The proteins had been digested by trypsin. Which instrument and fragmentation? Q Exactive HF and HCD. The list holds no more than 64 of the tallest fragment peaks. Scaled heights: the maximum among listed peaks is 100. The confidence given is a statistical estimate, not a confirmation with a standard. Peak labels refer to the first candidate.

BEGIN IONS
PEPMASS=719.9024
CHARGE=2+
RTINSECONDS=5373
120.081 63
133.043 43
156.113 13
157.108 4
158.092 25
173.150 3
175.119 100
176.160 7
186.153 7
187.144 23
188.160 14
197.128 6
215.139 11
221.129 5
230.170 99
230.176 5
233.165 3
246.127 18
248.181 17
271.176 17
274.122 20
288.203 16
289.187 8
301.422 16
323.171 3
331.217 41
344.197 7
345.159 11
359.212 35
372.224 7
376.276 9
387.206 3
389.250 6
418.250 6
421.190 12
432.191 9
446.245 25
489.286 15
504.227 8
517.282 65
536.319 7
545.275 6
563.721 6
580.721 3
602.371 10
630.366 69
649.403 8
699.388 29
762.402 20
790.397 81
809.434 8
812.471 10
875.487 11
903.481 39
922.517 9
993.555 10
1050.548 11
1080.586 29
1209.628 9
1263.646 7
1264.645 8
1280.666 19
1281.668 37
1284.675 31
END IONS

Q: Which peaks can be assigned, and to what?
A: 175.119 [y1], 288.203 [y2], 389.250 [y3], 536.319 [y4], 649.403 [y5], 809.434 [y6], 922.517 [y7], 993.555 [y8], 1080.586 [y9], 359.212 [b1], 446.245 [b2], 517.282 [b3], 630.366 [b4], 790.397 [b5], 903.481 [b6], 1050.548 [b7], 157.108 [y1-H2O], 158.092 [y1-NH3], 271.176 [y2-NH3], 372.224 [y3-NH3], 331.217 [a1], 418.250 [a2], 489.286 [a3], 602.371 [a4], 762.402 [a5], 875.487 [a6], 187.144 [internal TL-CO], 197.128 [internal TL-H2O], 215.139 [internal TL], 246.127 [internal LC[+57.0215]-CO], 274.122 [internal LC[+57.0215]], 345.159 [internal ALC[+57.0215]], 387.206 [internal LC[+57.0215]L], 421.190 [internal C[+57.0215]LF], 432.191 [internal SALC[+57.0215]], 120.081 [imm(F)], 133.043 [imm(C(cam))], 230.170 [whole tag]

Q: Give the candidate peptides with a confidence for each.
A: [+229.1629]-ESALC[+57.0215]LFTLR, 99%

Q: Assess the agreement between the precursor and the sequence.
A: From the calculated m/z, 719.8999, an error of +3.5 ppm follows.

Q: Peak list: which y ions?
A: y1, y2, y3, y4, y5, y6, y7, y8 and y9.

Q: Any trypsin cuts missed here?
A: None.

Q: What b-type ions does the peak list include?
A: b1, b2, b3, b4, b5, b6 and b7.